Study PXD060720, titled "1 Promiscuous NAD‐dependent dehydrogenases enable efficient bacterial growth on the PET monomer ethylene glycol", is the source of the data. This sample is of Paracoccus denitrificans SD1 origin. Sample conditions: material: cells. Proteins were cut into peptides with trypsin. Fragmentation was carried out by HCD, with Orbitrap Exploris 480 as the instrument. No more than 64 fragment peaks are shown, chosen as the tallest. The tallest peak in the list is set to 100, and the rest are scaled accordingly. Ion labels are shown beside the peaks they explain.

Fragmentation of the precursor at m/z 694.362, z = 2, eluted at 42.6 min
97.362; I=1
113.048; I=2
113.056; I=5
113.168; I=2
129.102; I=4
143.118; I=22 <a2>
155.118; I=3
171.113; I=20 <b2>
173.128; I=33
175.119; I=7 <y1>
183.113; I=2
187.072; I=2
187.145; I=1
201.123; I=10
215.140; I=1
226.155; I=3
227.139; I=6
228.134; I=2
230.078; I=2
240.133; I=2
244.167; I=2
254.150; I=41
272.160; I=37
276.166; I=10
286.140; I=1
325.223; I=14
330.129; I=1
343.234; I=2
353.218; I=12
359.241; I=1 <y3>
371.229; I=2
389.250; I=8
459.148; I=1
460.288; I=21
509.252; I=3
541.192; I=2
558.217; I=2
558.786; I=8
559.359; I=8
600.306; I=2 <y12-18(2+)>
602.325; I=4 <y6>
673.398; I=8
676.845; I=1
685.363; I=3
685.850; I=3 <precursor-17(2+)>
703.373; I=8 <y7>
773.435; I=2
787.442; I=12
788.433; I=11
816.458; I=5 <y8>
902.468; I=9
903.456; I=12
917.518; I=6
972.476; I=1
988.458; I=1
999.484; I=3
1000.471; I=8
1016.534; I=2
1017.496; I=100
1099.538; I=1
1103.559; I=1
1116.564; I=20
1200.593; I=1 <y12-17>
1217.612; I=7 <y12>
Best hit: LGNGETLTGADLAR - 0.99
Mods: none
Elemental formula: C57H98N18O22
Calculated monoisotopic mass: 1386.7103 Da
Matched intensity: 15%
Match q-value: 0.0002
Protein: DNA gyrase subunit B (gyrB, A1AZ36)
Protein's organism: Paracoccus denitrificans
Observed mass: 1386.709 Da
Stretches of unproven order: L1-G2, N3-T6, G9-D11, L12-A13